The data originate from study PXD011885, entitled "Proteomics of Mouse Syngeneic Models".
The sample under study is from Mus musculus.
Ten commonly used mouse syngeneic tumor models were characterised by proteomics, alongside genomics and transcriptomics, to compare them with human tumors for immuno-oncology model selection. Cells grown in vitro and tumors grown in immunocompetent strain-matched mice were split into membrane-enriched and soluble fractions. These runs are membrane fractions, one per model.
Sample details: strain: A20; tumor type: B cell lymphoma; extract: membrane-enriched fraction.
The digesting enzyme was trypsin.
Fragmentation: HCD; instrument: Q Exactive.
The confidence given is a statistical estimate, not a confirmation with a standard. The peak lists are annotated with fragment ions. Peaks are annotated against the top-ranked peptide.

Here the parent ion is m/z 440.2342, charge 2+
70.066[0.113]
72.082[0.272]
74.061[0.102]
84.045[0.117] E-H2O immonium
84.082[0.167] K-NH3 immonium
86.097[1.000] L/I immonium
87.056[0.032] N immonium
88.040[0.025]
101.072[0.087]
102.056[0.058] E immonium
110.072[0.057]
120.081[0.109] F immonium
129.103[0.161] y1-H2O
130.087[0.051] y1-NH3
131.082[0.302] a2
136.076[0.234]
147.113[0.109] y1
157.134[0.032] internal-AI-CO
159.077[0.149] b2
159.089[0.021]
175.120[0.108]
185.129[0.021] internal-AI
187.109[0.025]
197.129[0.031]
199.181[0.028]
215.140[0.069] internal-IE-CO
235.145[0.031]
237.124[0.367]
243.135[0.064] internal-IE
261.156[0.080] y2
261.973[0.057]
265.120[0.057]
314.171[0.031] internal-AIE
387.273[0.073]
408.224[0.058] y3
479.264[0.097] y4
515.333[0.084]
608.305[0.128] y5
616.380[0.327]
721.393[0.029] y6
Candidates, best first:
1) SAIEAFNK [high, 99%]
Explained intensity: 58% | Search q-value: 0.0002 | From protein: Signal recognition particle subunit SRP68 (Srp68, Q8BMA6) | Taxon: Mus musculus | Observed mass: 878.454 Da | Stretches of unproven order: S1-A2